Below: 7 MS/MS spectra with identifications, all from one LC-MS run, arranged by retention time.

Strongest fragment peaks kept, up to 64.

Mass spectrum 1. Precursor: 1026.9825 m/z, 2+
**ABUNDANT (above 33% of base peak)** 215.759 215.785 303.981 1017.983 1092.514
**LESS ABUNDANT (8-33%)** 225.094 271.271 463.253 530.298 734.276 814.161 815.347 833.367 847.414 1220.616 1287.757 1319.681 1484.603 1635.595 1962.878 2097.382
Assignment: ETEASSEVKPTSTQDTSQK [fairly high, 90%]
Ions assigned: {"y10": 1092.514, "p-H2O 2+": 1017.983, "y4": 463.253, "y11": 1220.616, "y16 2+": 847.414, "b7": 734.276, "b8-H2O": 815.347, "b8": 833.367, "y12": 1319.681}

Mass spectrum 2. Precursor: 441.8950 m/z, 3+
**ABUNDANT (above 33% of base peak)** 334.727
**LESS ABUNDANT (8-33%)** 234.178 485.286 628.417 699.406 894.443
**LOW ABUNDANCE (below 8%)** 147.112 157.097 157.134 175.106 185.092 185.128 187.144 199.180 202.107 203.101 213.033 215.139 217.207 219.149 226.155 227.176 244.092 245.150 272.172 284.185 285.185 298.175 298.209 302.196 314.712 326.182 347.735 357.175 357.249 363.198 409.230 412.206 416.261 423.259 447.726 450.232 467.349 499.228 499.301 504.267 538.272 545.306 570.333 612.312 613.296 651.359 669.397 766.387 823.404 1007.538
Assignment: VHDFIVYSSTR [fairly high, 90%]
Ions assigned: {"y5": 613.296, "y4": 450.232, "b5": 612.312, "b4": 499.228, "y3": 363.198}
Likely interfering peptide: TTLLAGDIEHPR/3 at m/z 441.57, with b2 203.101, y2 272.172, y3 409.230, y4 538.272, y5 651.359, y6 766.387, y7 823.404, y8 894.443

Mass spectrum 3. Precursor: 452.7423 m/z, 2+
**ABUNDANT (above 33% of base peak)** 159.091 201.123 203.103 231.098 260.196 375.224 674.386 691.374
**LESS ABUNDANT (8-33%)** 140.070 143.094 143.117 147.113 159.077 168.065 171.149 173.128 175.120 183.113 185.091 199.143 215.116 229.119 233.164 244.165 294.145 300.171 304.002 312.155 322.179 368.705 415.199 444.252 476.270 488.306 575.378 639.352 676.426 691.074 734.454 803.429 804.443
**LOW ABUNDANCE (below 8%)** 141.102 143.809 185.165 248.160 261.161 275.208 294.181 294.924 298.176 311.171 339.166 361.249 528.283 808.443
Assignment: TEWLDLK [high, 99%]
Ions assigned: {"y5": 674.386, "a2": 203.103, "y2": 260.196, "immonium W": 159.091, "b2": 231.098, "y3": 375.224, "y1": 147.113, "int WLD": 415.199, "y4": 488.306, "y6": 803.429, "int WLDL": 528.283}

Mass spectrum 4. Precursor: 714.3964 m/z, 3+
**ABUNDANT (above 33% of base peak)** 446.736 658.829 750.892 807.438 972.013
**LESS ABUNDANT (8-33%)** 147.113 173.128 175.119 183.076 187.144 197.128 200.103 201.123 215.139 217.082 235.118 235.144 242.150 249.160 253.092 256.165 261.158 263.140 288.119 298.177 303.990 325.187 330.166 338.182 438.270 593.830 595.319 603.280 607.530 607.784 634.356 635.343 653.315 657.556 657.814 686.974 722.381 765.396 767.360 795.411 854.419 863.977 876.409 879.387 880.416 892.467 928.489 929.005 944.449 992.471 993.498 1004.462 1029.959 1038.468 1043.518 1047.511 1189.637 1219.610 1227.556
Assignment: IQQALTSPLPVTPPLEGSHR [fairly high, 90%]
Ions assigned: {"y8 2+": 446.736, "y8": 892.467, "y11": 1189.637, "y1": 175.119, "b2": 242.150, "y11 2+": 595.319, "y7": 795.411}

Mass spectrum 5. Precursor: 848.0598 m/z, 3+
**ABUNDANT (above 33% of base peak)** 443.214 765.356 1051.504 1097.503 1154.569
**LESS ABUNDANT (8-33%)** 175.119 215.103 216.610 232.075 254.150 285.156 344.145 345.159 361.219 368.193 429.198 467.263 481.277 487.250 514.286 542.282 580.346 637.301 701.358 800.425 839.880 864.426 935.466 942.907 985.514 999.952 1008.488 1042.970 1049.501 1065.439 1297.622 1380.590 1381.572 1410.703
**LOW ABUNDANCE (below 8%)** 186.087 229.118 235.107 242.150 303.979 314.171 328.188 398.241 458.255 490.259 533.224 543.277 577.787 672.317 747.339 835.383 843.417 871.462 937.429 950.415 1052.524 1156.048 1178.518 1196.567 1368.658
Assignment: DALKDEYDDLSDLNAVQM[+15.9949]ESVR [high, 99%]
Ions assigned: {"y6": 765.356, "b9": 1065.439, "y7": 864.426, "b12": 1380.590, "y9": 1049.501, "y8": 935.466, "b15 2+": 839.880, "y5": 637.301, "y6-CH4SO": 701.358, "y7-CH4SO": 800.425, "y1": 175.119, "y9-CH4SO": 985.514, "int DDL": 344.145, "y3": 361.219, "y8-CH4SO": 871.462, "b10": 1178.518, "b7": 835.383, "y4": 490.259, "b8": 950.415, "b9 2+": 533.224, "b5": 543.277, "b6": 672.317, "b13 2+": 747.339}
Likely interfering peptide: NAVITVPAYFNDSQR/2 at m/z 847.93, with b2 186.087, b3 285.156, b4 398.241, y9 1097.503, y10 1196.567, y11 1297.622, y12 1410.703

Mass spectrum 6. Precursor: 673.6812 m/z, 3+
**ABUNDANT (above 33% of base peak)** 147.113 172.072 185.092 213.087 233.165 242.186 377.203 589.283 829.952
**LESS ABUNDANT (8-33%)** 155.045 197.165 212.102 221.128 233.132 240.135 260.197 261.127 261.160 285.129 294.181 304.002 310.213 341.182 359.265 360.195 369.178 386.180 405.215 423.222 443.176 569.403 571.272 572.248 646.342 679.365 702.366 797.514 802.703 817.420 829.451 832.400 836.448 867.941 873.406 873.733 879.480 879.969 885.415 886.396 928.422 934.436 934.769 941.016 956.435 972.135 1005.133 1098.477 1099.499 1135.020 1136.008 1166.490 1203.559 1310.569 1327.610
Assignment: GNITFEHM[+15.9949]FEEVPIVIK [high, 99%]
Ions assigned: {"y1": 147.113, "y2-H2O": 242.186, "b2": 172.072, "y5": 569.403, "y14 2+": 867.941, "y2": 260.197, "y13 2+": 817.420, "y11 2+": 679.365, "b2-NH3": 155.045, "y3": 359.265, "y7": 797.514, "b4-NH3": 369.178}

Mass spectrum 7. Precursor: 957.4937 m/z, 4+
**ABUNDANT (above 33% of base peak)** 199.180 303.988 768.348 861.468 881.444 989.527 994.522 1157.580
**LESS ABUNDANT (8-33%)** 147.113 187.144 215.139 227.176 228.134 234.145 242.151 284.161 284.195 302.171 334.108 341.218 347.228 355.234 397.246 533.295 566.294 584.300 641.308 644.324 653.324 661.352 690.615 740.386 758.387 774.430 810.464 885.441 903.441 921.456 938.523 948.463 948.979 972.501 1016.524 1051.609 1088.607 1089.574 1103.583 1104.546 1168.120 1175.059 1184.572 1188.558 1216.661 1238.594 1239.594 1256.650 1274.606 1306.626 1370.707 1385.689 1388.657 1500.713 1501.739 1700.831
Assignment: IIGAVDQIQLTQAQLEERQAEM[+15.9949]EGAVQSIQGELSK [high, 99%]
Ions assigned: {"y9": 989.527, "y8": 861.468, "a2": 199.180, "y5": 533.295, "y6": 661.352, "y10": 1088.607, "y27-NH3 2+": 1500.713, "y7": 774.430, "b9": 938.523, "y2": 234.145, "b8": 810.464, "y9-NH3": 972.501, "y1": 147.113, "y12": 1216.661, "b4": 355.234, "y6-NH3": 644.324, "b20 2+": 1103.583, "int VQ": 228.134, "b10": 1051.609, "b2": 227.176, "y25 2+": 1388.657, "int QI": 242.151, "y3": 347.228, "b21 2+": 1168.120, "int IGAV": 341.218, "b3": 284.195, "int M[+15.9949]EG": 334.108, "y22 2+": 1238.594}
Likely interfering peptide: TLSLDEVYLIDSGAQYK/2 at m/z 957.99, with b2 215.139, b3 302.171, y5 566.294, y6 653.324, y7 768.348, b8 921.456, y9 994.522, y10 1157.580, y11 1256.650, y12 1385.689, y15 1700.831

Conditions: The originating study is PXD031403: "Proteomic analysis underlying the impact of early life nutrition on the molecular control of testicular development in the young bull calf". The sample is from Bos taurus. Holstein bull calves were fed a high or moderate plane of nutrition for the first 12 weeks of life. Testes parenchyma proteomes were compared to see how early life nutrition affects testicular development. Recorded for this sample: material: testes parenchyma. Proteolysis: trypsin. Instrument: Q Exactive; fragmentation: HCD.